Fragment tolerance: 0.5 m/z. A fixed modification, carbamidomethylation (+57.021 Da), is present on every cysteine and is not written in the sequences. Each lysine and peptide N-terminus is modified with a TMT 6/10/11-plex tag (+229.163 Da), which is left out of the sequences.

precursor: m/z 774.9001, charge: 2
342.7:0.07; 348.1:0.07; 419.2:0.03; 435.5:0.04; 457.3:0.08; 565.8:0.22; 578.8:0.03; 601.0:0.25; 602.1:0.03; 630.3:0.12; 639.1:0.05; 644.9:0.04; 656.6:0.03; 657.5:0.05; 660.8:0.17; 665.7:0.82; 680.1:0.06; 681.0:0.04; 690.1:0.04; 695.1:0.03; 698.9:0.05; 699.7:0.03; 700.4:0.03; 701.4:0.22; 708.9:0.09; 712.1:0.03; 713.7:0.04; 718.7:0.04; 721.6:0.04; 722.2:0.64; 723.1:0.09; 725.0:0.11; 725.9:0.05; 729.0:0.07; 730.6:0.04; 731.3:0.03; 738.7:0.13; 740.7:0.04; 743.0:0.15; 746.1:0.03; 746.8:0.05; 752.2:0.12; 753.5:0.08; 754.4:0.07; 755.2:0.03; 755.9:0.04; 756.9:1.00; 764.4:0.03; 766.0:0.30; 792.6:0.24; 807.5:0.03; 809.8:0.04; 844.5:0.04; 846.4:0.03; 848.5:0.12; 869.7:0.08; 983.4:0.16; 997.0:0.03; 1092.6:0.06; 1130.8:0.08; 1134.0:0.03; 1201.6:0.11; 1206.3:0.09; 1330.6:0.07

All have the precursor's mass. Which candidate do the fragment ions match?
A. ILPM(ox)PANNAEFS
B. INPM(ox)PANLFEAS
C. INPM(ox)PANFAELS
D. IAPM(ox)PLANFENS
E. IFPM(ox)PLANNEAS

Candidate C.

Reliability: 99%
Labelled peaks: y3 = 348.1, y4 = 419.2, b2 = 457.3, b4 = 701.4, precursor-H2O²⁺ = 766.0, y8 = 848.5, b7 = 983.4, y10 = 1092.6, b9 = 1201.6, y11 = 1206.3, b10 = 1330.6